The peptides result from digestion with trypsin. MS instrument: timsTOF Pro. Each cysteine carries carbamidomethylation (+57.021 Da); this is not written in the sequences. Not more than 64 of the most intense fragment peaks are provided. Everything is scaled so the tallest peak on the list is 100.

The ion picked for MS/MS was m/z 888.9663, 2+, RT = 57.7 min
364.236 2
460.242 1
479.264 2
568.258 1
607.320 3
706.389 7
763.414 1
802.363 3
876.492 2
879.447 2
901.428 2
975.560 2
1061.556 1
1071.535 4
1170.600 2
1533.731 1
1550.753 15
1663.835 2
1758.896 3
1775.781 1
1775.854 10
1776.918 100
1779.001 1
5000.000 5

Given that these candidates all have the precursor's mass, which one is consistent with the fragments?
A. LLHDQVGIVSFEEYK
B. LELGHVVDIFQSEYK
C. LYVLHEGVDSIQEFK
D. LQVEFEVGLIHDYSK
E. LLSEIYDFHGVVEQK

It's A: LLHDQVGIVSFEEYK. In terms of matched b and y ions, the counts are 14 for A, 1 for B, 1 for C, 1 for D and 2 for E.

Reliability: very strong, 99%
Peaks accounted for: 364.236 is b3, 479.264 is b4, 568.258 is y4, 607.320 is b5, 706.389 is b6, 763.414 is b7, 802.363 is y6, 876.492 is b8, 901.428 is y7, 975.560 is b9, 1071.535 is y9, 1170.600 is y10, 1533.731 is y13-NH3, 1550.753 is y13, 1663.835 is y14, 1776.918 is prec